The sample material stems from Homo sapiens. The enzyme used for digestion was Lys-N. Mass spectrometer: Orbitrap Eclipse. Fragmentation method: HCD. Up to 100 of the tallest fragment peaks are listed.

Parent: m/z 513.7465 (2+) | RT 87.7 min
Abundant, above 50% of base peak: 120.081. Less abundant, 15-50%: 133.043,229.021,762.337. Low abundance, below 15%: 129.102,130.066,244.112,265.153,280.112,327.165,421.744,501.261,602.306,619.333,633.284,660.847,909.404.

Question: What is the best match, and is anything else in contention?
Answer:
* KWWTC[Carbamidomethyl]FV (99%)

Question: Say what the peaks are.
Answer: 265.153 is y2+ | 501.261 is b3+ | 602.306 is b4+ | 762.337 is b5+ | 909.404 is b6+ | 120.081 is F immonium | 133.043 is C(cam) immonium

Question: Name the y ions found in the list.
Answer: y2.

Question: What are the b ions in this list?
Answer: b3, b4, b5 and b6.